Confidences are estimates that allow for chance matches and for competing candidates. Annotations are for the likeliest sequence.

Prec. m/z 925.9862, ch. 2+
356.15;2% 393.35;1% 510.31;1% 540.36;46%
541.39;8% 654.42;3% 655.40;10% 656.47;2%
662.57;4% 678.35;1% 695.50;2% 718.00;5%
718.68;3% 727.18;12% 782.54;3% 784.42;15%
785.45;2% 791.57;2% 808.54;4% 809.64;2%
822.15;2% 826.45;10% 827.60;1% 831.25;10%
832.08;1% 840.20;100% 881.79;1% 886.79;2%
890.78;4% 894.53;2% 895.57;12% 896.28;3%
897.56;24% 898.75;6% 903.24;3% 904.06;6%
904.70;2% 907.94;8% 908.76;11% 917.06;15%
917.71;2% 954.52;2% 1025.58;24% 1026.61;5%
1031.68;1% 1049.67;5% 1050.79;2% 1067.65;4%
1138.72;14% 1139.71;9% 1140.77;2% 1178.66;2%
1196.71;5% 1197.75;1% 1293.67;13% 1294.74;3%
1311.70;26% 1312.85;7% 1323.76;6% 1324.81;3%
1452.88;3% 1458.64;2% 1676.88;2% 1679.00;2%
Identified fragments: y3 +FAR (393.35), y4 +F (540.36), y5 +D (655.40), y6 +E (784.42), y7 +L (897.56), y8 +K (1025.58), y9 +L (1138.72), y10 +K[Carbamidomethyl] (1323.76), y10²⁺ (662.57), y11 +E (1452.88), y11²⁺ (727.18), y13²⁺ +PE (840.20), y14²⁺ +T (890.78), b7 (826.45), b8 +K (954.52), b9 +L (1067.65), b10 +E (1196.71), b11 +D (1311.70), b14 +FFA (1676.88), y11-H2O²⁺ (718.00), y12-H2O²⁺ (782.54), y13-H2O²⁺ (831.25), b5-H2O (510.31), b7-H2O (808.54), b9-H2O (1049.67), b10-H2O (1178.66), b11-H2O (1293.67), p-H2O²⁺ (917.06), y4+i (541.39), y5+i (656.47), y6+i (785.45), b7-H2O+i (809.64), b7+i (827.60), y7+i (898.75), y8+i (1026.61), b9-H2O+i (1050.79), y9+i (1139.71), b10+i (1197.75), b11+i (1312.85), y10+i (1324.81)
Candidates:
1. ATPEEK[Carbamidomethyl]LKLEDFFAR: 0.75
2. other: 0.25

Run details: Source species: Homo sapiens. Recorded for this sample: genotype: G6PD site-specific acetyl-lysine K432; extract: in-gel trypsin digest of G6PD band. Digested with trypsin. Measured on LTQ Orbitrap (CID). MS2 resolution: low (0.5 m/z tolerance).